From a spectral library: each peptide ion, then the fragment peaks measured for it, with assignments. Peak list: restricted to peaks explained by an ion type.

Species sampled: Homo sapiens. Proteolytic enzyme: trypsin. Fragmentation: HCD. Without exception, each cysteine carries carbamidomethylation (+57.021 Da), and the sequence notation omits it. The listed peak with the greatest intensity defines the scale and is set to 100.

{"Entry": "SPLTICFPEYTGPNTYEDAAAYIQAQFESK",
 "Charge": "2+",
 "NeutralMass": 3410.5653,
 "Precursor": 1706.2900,
 "mz": [133.044,157.098,183.150,185.093,200.104,211.145,227.104,234.146,242.150,280.113,280.166,294.182,298.177,306.146,308.107,312.193,345.177,347.171,363.191,375.172,381.215,390.168,399.225,425.277,491.216,494.299,510.257,512.309,585.307,620.302,621.286,638.317,644.348,654.330,672.345,709.355,720.284,801.397,819.406,820.384,837.414,950.497,1113.563,1184.598,1255.635,1326.669],
 "intensity": [7,14,12,6,9,13,13,19,6,7,17,61,22,6,13,18,12,6,7,14,100,15,45,7,7,43,41,15,6,7,14,25,6,10,15,34,7,18,21,19,34,33,24,34,13,12],
 "ion": ["imm C(cam)","a2","int. PL-CO","b2","int. QA","int. PL","int. PE","y2","int. IQ","int. CF-CO","b3-H2O","int. PLT-H2O","b3","int. AAY","int. CF","int. PLT","y3-H2O","int. AQF","y3","int. TIC","b4-H2O","int. PEY","b4","int. PLTI","int. PEYT","b5-H2O","y4","b5","int. PLTIC","y5-H2O","y5-NH3","y5","a6","b6-H2O","b6","y6","int. PNTYED","b7-H2O","b7","y7-NH3","y7","y8","y9","y10","y11","y12"]}
Match confidence: 99%

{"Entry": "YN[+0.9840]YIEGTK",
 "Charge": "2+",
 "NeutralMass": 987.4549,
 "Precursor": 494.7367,
 "mz": [102.055,129.102,130.086,136.076,147.113,215.139,243.134,248.160,249.160,251.102,262.070,277.155,279.097,305.182,414.168,416.215,434.225,547.310,710.376,807.387,825.399],
 "intensity": [3,11,6,100,8,2,2,2,8,4,2,2,9,9,2,3,10,11,6,2,24],
 "ion": ["imm E","y1-H2O","y1-NH3","imm Y","y1","int. IE-CO","int. IE","y2","int. YI-CO","a2","b2-NH3","int. YI","b2","y3","a3","y4-H2O","y4","y5","y6","y7-H2O","y7"]}
Match confidence: 99%

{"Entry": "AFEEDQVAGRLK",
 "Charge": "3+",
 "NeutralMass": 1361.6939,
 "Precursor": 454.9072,
 "mz": [101.071,102.055,120.081,129.102,130.086,147.113,191.118,216.097,219.113,231.098,241.083,244.093,249.124,259.092,260.196,272.681,277.117,285.165,322.217,355.124,373.137,377.731,386.245,431.224,443.760,473.318,499.276,508.279,527.331,544.356,563.793,572.808,573.309,643.426,646.334,754.453,771.483,886.510],
 "intensity": [5,6,100,9,7,8,39,2,7,5,7,7,5,2,2,2,5,2,2,2,6,8,2,2,2,13,1,3,3,38,10,8,9,14,5,2,8,7],
 "ion": ["imm Q","imm E","imm F","y1-H2O","y1-NH3","y1","a2","int. DQ-CO","b2","int. EE-CO","int. EE-H2O","int. DQ","int. FE-CO","int. EE","y2","y5 2+","int. FE","int. AGR","y6 2+","int. EDQ-H2O","int. EDQ","y7-NH3 2+","y7 2+","y11 3+","y8 2+","y4","y9-H2O 2+","y9 2+","y5-NH3","y5","y10-H2O 2+","y10 2+","y10 2+ M+1","y6","y11 2+","y7-NH3","y7","y8"]}
Match confidence: 99%